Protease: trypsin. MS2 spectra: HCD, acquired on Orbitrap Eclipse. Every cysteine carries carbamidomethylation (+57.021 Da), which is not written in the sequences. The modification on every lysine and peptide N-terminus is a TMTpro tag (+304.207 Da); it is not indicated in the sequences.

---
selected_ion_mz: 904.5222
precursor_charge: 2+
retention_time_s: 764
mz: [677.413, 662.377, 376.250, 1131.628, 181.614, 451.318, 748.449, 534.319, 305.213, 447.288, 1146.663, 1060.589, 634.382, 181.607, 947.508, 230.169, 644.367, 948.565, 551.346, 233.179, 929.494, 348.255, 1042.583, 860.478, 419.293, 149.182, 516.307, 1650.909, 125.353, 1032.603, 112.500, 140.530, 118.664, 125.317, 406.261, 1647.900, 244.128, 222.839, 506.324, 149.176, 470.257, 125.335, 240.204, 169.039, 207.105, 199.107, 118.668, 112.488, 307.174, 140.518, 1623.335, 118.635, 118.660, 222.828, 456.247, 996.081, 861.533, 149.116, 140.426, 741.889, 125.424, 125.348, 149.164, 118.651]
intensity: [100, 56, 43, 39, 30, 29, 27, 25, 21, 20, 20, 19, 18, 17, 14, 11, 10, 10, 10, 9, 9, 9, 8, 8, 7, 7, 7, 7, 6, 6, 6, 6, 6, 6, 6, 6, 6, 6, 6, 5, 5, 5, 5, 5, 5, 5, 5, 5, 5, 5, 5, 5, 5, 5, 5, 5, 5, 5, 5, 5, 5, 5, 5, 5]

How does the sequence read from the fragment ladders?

Precursor neutral mass is 1807.030 Da (m/z 904.5222, charge state 2+).

From a start of water plus a proton (19.018), the y ions read from the C-terminal end:
y1 451.318: +432.300 = K(+304.21)
y3 677.413: +226.095 = a gap, perhaps E + P
y4 748.449: +71.036 = A
y5 861.533: +113.084 = L/I
y6 948.565: +87.032 = S
y8 1146.663: +198.098 = a gap, perhaps P + T
MH+ exceeds the last y ion by 661.37, corresponding to unidentified residues

b ladder, read from the N-terminal end, beginning with a proton (1.007):
b1 376.250: +375.243 = A with the terminal +304.21
b2 447.288: +71.038 = A
b3 534.319: +87.031 = S
b4 662.377: +128.058 = Q
b6 860.478: +198.101 = a gap, perhaps P + T
b7 947.508: +87.030 = S
b8 1060.589: +113.081 = L/I
b9 1131.628: +71.039 = A
Mass difference, last b ion to MH+ minus H2O: 658.40 = unidentified residues

Together the steps give AASQ{198.101}SLA{226.095}K, with each open stretch written as its mass. L = Leu or Ile.

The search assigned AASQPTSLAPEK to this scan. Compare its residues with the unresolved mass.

PT accounts for the 198.101 gap (calc. 198.100).
PE accounts for the 226.095 gap (calc. 226.095).
Calculated mass 1807.034 Da; observed 1807.030 Da.

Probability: 99%
Fragment assignments: 199.11 -> internal-PT | 305.21 -> intact tag | 348.26 -> a1 | 376.25 -> b1 | 419.29 -> a2 | 447.29 -> b2 | 451.32 -> y1 | 470.26 -> internal-PTSLA | 506.32 -> a3 | 516.31 -> b3-18 | 534.32 -> b3 | 634.38 -> a4 | 644.37 -> b4-18 | 662.38 -> b4 | 677.41 -> y3 | 748.45 -> y4 | 860.48 -> b6 | 861.53 -> y5 | 929.49 -> b7-18 | 947.51 -> b7 | 948.57 -> y6 | 1032.60 -> a8 | 1042.58 -> b8-18 | 1060.59 -> b8 | 1131.63 -> b9 | 1146.66 -> y8